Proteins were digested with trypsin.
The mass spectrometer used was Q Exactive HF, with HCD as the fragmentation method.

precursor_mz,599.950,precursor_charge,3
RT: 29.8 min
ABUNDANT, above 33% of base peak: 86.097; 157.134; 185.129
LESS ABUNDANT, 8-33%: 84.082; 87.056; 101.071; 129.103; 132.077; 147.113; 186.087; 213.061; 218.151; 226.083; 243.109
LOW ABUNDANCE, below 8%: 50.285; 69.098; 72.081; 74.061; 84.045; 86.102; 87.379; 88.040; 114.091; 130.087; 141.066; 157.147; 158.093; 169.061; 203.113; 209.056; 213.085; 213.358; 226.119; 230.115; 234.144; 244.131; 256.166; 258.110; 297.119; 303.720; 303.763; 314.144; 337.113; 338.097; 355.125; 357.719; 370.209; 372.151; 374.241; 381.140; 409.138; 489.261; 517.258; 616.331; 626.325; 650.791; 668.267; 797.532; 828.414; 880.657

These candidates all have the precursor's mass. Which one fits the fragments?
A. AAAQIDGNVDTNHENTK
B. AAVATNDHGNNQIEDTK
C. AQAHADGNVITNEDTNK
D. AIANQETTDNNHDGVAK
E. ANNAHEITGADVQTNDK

Choice D, AIANQETTDNNHDGVAK. Matched b and y ions: 2 for A, 2 for B, 3 for C, 10 for D and 3 for E.

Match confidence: firm
Assignments: imm. V (72.081), y1^2 (74.061), imm. E-H2O (84.045), imm. K-NH3 (84.082), imm. L/I (86.097), imm. N (87.056), imm. D (88.040), imm. Q (101.071), y1-H2O (129.103), y1-NH3 (130.087), y1 (147.113), a2 (157.134), internal-AN-CO (158.093), b2 (185.129), internal-AN (186.087), y2 (218.151), internal-QE-CO (230.115), internal-NQ (243.109), b3 (256.166), internal-QE (258.110), internal-ANQ (314.144), b4 (370.209), internal-NQE (372.151), y4 (374.241), y5 (489.261), y6 (626.325), y12^2 (650.791)